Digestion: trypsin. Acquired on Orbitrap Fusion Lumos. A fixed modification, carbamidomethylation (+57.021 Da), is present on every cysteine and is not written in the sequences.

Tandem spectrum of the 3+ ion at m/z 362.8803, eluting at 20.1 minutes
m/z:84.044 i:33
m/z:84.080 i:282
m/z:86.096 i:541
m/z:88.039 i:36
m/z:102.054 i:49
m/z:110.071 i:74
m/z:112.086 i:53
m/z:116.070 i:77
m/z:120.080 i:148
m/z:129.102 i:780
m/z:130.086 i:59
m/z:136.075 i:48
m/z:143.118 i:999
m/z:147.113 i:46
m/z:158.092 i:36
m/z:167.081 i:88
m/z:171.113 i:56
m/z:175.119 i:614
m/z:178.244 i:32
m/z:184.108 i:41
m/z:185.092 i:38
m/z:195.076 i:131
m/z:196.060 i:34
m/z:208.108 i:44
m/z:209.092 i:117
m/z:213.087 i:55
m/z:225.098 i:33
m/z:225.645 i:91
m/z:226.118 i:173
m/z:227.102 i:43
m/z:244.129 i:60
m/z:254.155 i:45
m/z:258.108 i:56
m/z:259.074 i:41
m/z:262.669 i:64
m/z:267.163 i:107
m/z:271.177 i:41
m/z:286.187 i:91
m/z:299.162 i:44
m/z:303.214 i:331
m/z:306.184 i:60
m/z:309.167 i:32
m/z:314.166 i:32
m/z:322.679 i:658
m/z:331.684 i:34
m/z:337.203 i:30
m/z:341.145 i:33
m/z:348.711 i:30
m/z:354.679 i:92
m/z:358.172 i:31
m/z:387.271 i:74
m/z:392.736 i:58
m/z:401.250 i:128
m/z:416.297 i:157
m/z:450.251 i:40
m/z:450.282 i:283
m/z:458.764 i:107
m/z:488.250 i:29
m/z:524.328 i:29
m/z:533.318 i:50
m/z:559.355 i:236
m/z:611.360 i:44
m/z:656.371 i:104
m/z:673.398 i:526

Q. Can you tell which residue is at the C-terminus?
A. Arginine (R)

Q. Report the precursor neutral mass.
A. The expression (m/z − 1.00728) × 3 evaluates to 1085.619 Da.

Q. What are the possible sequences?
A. GIDKNE(+14.02)IKR
Est. probability: 90%

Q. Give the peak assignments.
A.
y1	175.119
y2	303.214
y3	416.297
y4	559.355
y5	673.398
y5++	337.203
y6++	401.250
y7++	458.764
b2	171.113
y1-NH3	158.092
y2-NH3	286.187
y4-H2O++	271.177
y5-NH3	656.371
y6-NH3++	392.736
y7-NH3++	450.251
a2	143.118
int DK	244.129
int NE(+14.02)	258.108
int DKN	358.172
imm K-NH3	84.080
imm L/I	86.096
imm D	88.039
imm R-NH3	112.086

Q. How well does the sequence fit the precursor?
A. The computed m/z is 362.8804; the error is therefore -0.2 ppm.

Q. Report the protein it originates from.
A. Elongation factor Tu (tuf, A0A2G9IHV0), residues 282 to 290.